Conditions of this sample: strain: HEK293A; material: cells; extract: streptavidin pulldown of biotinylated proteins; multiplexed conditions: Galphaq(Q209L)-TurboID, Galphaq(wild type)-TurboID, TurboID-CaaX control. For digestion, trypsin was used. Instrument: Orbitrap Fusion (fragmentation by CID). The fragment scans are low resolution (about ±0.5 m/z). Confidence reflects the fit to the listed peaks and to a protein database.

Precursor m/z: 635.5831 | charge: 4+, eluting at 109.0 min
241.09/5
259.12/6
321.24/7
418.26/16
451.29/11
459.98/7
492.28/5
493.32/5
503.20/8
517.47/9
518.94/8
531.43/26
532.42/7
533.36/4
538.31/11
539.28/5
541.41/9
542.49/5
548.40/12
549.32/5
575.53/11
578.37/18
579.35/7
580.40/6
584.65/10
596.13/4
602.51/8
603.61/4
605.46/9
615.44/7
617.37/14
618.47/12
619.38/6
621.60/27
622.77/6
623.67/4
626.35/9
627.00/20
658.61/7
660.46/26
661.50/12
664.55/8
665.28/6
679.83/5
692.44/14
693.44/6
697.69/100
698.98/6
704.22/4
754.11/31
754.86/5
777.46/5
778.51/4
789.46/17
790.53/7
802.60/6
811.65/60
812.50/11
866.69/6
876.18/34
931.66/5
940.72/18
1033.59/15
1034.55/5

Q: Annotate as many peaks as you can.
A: 418.26 = b(1), 517.47 = b(6)²⁺, 518.94 = y(8)²⁺, 531.43 = b(2), 532.42 = b(2) isotope, 538.31 = y(4), 541.41 = y(13)³⁺, 575.53 = y(9)²⁺, 584.65 = y(14)³⁺, 660.46 = b(3), 661.50 = b(3) isotope, 697.69 = y(11)²⁺, 754.11 = y(12)²⁺, 789.46 = b(4), 790.53 = b(4) isotope, 811.65 = y(13)²⁺, 876.18 = y(14)²⁺, 940.72 = y(15)²⁺, 1033.59 = b(6), 1034.55 = b(6) isotope

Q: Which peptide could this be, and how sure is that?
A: (tmtpro)-LLEEEDLDELNIRDPEHR (confidence 99%)

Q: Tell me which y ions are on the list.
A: y4, y8, y9, y11, y12, y13, y14 and y15.

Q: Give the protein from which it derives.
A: SAM and SH3 domain-containing protein 1 (SASH1, O94885), residues 667 to 684.

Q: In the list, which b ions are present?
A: b1, b2, b3, b4 and b6.

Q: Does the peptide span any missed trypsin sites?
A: Yes: after R13 (1 in all).